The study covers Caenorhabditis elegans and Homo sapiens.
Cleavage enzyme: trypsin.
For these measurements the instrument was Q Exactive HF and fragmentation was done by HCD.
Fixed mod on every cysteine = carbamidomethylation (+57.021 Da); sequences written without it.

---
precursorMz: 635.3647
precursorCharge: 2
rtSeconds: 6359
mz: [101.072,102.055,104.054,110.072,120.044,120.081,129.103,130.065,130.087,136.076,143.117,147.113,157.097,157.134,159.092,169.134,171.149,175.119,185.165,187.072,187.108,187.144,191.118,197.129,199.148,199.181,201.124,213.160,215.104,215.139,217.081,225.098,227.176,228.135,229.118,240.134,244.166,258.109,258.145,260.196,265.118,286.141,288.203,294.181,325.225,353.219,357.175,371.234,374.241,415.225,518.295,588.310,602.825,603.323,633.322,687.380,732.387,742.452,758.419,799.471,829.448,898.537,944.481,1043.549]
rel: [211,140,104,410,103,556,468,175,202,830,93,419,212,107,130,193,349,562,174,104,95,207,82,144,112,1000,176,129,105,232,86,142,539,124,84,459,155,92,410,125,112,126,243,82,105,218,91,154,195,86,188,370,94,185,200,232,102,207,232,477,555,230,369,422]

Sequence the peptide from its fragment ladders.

With m/z 635.3647 and charge 2+, the precursor has a neutral mass of 1268.715 Da.

Starting from water plus a proton (19.018), the y series reads from the C-terminus:
y1 175.119: +156.101 = R
y? 588.310: +413.191 = an unresolved gap
y? 687.380: +99.070 = V
y? 758.419: +71.039 = A
y? 829.448: +71.029 = A
y? 944.481: +115.033 = D
y? 1043.549: +99.068 = V
Delta (MH+ - last y): 226.17 = a mass that would fit L/I + L/I

These singly charged ions give only part of the sequence: <226.17>VDAAV<413.191>R.

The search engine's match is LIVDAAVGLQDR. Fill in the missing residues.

The gap of 226.17 is LI, calculated 226.168.
The gap of 413.191 is GLQD, calculated 413.191.
Calculated mass 1268.709 Da; observed 1268.715 Da.

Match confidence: 0.99
Annotated peaks: {"a2": 199.181, "y1": 175.119, "y8": 829.448, "b2": 227.176, "y10": 1043.549, "y5": 588.310, "y9": 944.481, "y6": 687.380, "y7": 758.419, "imm. Q": 101.072, "internal VDA": 286.141, "internal AVG": 228.135, "internal DAA": 258.109, "internal LQD": 357.175}